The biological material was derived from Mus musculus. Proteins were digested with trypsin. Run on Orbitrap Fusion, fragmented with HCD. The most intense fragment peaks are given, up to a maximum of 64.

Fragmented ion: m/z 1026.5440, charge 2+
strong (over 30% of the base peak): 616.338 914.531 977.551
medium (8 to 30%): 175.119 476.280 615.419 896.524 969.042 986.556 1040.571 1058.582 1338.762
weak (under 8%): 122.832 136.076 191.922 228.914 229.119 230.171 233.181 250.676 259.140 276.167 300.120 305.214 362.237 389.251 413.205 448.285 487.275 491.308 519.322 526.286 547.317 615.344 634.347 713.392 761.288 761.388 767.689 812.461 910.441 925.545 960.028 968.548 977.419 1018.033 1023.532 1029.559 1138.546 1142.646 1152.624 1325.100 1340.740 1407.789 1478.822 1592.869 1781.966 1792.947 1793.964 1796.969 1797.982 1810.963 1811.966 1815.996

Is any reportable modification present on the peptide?
Yes, it bears a TMTpro tag on the N-terminus and phosphorylation on S4.

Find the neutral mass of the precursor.
2051.073 Da; that is (m/z − 1.00728) times 2.

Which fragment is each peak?
175.119 → y1 +R
276.167 → y2 +T
389.251 → y3 +L
615.419 → y5 +LI
914.531 → y8 +PSD
1029.559 → y9 +D
1142.646 → y10 +L
1338.762 → y12 +PV
362.237 → b1 +[+304.2071]-G
476.280 → b2 +N
547.317 → b3 +A
910.441 → b6 +S[+79.9663]PV
1138.546 → b8 +LD
259.140 → y2-NH3
896.524 → y8-H2O
1407.789 → y13-H3PO4
1478.822 → y14-H3PO4
1592.869 → y15-H3PO4
616.338 → b4-H3PO4
713.392 → b5-H3PO4
812.461 → b6-H3PO4
925.545 → b7-H3PO4
1040.571 → b8-H3PO4
448.285 → a2
519.322 → a3
977.551 → p-H3PO4++
1018.033 → p-NH3++
229.119 → internal LD
300.120 → internal DPS
413.205 → internal LDPS
526.286 → internal PSDLI
305.214 → cleaved tag

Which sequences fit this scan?
[+304.2071]-GNAS[+79.9663]PVLDPSDLILTR
Confidence: 99%

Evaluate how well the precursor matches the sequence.
The computed m/z is 1026.5385; the error is therefore +5.3 ppm.

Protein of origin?
GPN-loop GTPase 1 (Gpn1, Q8VCE2), residues 311 to 326.

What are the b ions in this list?
b1, b2, b3, b6 and b8.